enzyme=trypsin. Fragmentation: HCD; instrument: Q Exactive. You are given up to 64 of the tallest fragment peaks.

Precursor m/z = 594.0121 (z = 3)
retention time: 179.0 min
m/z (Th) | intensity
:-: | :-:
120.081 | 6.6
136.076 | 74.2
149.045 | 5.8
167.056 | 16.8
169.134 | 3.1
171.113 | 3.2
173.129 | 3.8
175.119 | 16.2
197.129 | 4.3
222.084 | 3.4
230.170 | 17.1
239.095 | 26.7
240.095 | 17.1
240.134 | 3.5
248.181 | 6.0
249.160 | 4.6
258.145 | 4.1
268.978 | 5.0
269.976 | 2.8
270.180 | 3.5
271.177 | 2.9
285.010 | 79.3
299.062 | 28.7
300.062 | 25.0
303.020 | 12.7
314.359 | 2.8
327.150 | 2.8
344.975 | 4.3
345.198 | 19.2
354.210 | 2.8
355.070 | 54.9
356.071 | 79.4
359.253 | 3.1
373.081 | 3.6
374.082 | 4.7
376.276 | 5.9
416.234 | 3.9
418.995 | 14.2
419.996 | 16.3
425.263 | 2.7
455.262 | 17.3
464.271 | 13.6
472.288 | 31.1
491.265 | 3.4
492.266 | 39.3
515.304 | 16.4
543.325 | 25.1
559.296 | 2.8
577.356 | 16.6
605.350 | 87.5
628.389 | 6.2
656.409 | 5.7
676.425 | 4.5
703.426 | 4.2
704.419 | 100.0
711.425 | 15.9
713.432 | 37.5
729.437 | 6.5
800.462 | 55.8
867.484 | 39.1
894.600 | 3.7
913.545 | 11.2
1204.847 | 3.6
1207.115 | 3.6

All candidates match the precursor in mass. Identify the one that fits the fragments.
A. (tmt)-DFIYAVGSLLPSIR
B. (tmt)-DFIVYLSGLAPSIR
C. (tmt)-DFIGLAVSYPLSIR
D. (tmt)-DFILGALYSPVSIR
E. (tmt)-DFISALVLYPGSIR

Answer: B
The b and y ions that match come to 5 for A, 12 for B, 4 for C, 4 for D and 4 for E.

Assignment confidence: 0.99
Peak assignments: 704.419 -> b4; 605.350 -> b3; 136.076 -> imm(Y); 800.462 -> y8; 492.266 -> b2; 867.484 -> b5; 713.432 -> y7; 472.288 -> y4; 543.325 -> y5; 345.198 -> b1; 455.262 -> y4-NH3; 230.170 -> intact tag; 577.356 -> a3; 175.119 -> y1; 464.271 -> a2; 913.545 -> y9; 120.081 -> imm(F); 656.409 -> y6; 676.425 -> a4; 258.145 -> internal LSG; 240.134 -> internal LSG-H2O; 171.113 -> internal GL; 271.177 -> y2-NH3